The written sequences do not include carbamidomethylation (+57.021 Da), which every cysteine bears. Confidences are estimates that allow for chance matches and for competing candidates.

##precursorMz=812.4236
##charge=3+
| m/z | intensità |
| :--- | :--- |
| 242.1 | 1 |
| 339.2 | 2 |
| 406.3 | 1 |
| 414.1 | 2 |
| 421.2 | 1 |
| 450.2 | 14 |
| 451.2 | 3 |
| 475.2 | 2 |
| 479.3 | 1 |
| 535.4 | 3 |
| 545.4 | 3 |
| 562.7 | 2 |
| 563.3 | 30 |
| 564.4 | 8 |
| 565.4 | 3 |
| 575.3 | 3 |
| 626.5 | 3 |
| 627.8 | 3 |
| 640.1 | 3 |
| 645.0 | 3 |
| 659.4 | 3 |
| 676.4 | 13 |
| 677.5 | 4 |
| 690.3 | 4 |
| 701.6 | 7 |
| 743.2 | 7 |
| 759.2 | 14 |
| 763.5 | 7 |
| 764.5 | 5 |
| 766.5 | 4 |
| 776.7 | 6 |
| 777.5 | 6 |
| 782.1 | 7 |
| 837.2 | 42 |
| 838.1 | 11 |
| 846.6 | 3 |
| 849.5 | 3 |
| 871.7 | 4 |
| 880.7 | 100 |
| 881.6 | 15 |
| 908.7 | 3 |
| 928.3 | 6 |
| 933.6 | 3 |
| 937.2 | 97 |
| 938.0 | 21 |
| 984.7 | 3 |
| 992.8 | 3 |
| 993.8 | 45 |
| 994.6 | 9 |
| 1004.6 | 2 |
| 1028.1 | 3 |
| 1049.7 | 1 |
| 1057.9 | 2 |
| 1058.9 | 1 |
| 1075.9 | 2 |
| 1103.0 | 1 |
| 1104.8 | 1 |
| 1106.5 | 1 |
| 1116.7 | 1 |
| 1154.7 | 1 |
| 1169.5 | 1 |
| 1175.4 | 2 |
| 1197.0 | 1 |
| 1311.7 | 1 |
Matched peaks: b4+ = 450.2; b4+ isotope = 451.2; b5-H2O+ = 545.4; b5+ = 563.3; b5+ isotope = 564.4; y5+ = 575.3; y13++ = 645.0; b6+ = 676.4; b6+ isotope = 677.5; y14++ = 701.6; y15++ or y7+ = 759.2; b7+ = 763.5; y17++ = 837.2; y18++ = 880.7; y19++ = 937.2; y20++ = 993.8; y10+ = 1004.6; b21++ = 1028.1
Shortlist:
  [Gln->pyro-Glu]-QPLQLLSGVDILGNASSALGHM[Oxidation]SK | 99%
PTMs: cyclisation to pyroglutamate on the N-terminus and oxidation on M22
Formula: C105H175N29O35S
Monoisotopic mass: 2434.2526 Da
Explained intensity: 70%
Bond coverage: 9 of 23
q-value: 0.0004
Neutral mass: 2434.249 Da

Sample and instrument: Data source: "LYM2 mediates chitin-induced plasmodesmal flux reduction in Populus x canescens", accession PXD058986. Organism(s): Populus tremula x Populus alba. Sample details: strain: INRA 717-1B4; material: leaf; extract: chitin bead affinity pull-down, SDS-PAGE gel slice in-gel tryptic digest. The sample was digested using trypsin. The measurements were made on LTQ Orbitrap Velos. Low-resolution MS/MS; allow 0.5 m/z on fragment masses.